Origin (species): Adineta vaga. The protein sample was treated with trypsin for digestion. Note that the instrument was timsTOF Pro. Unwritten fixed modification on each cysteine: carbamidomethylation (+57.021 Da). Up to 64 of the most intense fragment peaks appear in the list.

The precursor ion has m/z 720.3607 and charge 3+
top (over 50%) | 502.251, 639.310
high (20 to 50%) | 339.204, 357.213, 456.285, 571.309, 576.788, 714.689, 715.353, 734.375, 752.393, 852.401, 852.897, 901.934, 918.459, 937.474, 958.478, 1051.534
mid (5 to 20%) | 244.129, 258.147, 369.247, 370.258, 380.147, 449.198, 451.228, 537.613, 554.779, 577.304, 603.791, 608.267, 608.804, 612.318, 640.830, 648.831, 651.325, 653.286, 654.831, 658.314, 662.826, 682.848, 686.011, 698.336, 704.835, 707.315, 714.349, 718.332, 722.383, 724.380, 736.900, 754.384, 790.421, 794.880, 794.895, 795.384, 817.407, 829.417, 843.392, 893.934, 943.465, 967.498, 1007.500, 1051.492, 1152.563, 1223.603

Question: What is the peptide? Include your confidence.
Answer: DKLVEYSTATNGQIHPEEK - 0.99

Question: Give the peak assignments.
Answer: 244.129: b2, 258.147: y2-H2O, 339.204: b3-H2O, 357.213: b3, 380.147: internal EYS, 456.285: b4, 502.251: y4, 554.779: b10^2, 576.788: y10^2, 603.791: y11-NH3^2, 639.310: y5, 662.826: y12^2, 714.349: prec-H2O^3, 714.689: prec-NH3^3, 734.375: y6-H2O, 752.393: y6, 817.407: b7-H2O, 829.417: b15^2, 843.392: y15-H2O^2, 852.401: y15^2, 852.897: y15^2 isotope, 901.934: y16^2, 918.459: b8-H2O, 937.474: y8, 958.478: y17^2, 1007.500: b9, 1152.563: y10, 1223.603: y11

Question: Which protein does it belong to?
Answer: MICOS complex subunit MIC60 (EDS130_LOCUS19281, A0A816D6U7, Adineta ricciae), residues 411 to 429.

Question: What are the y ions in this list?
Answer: y4, y5, y6, y8, y10, y11, y12, y15, y16 and y17.

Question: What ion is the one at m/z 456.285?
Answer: That peak, m/z 456.285, is b4: the first 4 residues (DKLV), charge 1+.